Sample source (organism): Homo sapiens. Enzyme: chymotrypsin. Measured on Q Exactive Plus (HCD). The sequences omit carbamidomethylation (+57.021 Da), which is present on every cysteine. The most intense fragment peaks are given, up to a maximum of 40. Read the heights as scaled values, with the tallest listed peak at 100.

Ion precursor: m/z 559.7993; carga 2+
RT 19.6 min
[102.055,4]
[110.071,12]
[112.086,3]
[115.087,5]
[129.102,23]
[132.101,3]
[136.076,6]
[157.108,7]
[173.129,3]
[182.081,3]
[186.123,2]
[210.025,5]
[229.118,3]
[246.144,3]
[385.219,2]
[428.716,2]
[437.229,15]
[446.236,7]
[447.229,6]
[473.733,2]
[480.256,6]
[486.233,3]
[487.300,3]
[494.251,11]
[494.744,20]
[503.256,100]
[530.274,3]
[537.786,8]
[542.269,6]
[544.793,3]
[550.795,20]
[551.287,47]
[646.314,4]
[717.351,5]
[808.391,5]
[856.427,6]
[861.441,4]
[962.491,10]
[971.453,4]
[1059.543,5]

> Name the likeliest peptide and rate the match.
RTSVDSARNL
Confidence: 99%

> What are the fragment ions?
m/z 551.287: p-17^2
m/z 550.795: p-18^2
m/z 437.229: b8^2
m/z 494.251: b9^2
m/z 962.491: y9
m/z 856.427: b8-17
m/z 717.351: b7
m/z 861.441: y8
m/z 646.314: b6
m/z 112.086: imm R-17
m/z 229.118: y2-17
m/z 246.144: y2
m/z 132.101: y1
m/z 385.219: y3-17
m/z 428.716: b8-17^2